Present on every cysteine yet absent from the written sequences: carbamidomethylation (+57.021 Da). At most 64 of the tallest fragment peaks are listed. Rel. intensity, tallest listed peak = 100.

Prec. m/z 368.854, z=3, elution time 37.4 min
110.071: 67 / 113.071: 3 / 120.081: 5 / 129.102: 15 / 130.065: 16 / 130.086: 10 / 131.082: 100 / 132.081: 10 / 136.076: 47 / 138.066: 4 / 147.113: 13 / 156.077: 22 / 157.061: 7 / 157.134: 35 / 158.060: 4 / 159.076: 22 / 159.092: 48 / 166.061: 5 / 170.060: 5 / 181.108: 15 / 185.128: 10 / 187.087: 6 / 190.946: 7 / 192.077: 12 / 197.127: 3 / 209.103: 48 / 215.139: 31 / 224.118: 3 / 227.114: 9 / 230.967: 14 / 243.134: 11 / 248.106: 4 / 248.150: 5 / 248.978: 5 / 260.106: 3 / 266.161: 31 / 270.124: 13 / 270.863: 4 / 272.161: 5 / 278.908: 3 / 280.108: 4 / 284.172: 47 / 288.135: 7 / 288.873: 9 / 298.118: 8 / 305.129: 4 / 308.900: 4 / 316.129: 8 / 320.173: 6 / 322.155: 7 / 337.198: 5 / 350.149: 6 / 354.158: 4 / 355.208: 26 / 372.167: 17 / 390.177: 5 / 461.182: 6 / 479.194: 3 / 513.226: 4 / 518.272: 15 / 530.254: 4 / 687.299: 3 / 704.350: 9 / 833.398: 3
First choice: SALEWYAHK (almost certain, 99%)
Modified residues: none
Elemental formula: C52H73N13O14
Bonds covered: 7 of 8
Observed mass: 1103.540 Da
Fragment assignments: [(110.071, "immonium H"), (129.102, "y1-H2O"), (130.086, "y1-NH3"), (131.082, "a2"), (136.076, "immonium Y"), (147.113, "y1"), (157.134, "AL-CO internal"), (159.076, "b2"), (159.092, "immonium W"), (181.108, "AH-CO internal"), (185.128, "AL internal"), (209.103, "AH internal"), (215.139, "LE-CO internal"), (243.134, "LE internal"), (266.161, "y2-H2O"), (272.161, "b3"), (284.172, "y2"), (288.135, "EW-CO internal"), (298.118, "EW-H2O internal"), (316.129, "EW internal"), (322.155, "WY-CO internal"), (337.198, "y3-H2O"), (350.149, "WY internal"), (355.208, "y3"), (372.167, "YAH internal"), (461.182, "EWY-H2O internal"), (479.194, "EWY internal"), (518.272, "y4"), (704.350, "y5"), (833.398, "y6")]

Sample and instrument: Sample conditions: run type: standard. Fragment ions were generated by HCD. Material: synthetic peptides.